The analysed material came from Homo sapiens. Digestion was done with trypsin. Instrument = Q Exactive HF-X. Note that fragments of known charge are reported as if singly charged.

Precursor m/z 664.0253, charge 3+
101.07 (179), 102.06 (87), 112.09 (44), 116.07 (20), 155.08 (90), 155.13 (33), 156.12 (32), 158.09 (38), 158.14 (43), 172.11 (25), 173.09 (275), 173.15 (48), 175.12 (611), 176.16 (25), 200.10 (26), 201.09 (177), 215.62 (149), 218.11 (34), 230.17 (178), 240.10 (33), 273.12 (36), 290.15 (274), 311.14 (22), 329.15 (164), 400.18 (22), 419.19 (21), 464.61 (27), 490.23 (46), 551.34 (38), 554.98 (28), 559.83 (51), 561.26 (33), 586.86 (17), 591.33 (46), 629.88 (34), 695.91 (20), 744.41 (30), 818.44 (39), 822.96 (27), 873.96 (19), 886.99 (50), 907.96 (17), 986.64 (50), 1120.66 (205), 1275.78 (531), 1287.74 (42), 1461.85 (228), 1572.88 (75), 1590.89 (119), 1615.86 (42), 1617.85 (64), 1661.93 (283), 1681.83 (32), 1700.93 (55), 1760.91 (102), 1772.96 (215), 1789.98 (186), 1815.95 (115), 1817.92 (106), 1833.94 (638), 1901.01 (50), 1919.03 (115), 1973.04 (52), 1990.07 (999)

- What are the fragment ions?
  - y1 +R, 175.12
- y2 +D, 290.15
- y3 +E, 419.19
- y4 +A, 490.23
- y5 +A, 561.26
- y7 +K(tmt)K(tmt), 1275.78
- y8++ +D, 695.91
- y9 +A, 1461.85
- y10 +E, 1590.89
- y11 +A, 1661.93
- y12 +Q, 1789.98
- y13 +E, 1919.03
- b2 +AE, 201.09
- b3 +Q, 329.15
- b4 +A, 400.18
- b12, 1700.93
- b13 +D, 1815.95
- y1-NH3, 158.09
- y2-NH3, 273.12
- y7-NH3++, 629.88
- y10-H2O, 1572.88
- y11-NH3++, 822.96
- y12-NH3, 1772.96
- y12-NH3++, 886.99
- y13-H2O, 1901.01
- b3-H2O, 311.14
- a2, 173.09
- precursor, 1990.07
- internal-QA-CO, 172.11
- internal-QA, 200.10
- immonium Q, 101.07
- immonium E, 102.06
- immonium R-NH3, 112.09
- tag ion, 230.17

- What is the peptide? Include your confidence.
  AEQAEADK(tmt)K(tmt)AAEDR, confident, 99%

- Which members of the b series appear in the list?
  b2, b3, b4, b12 and b13.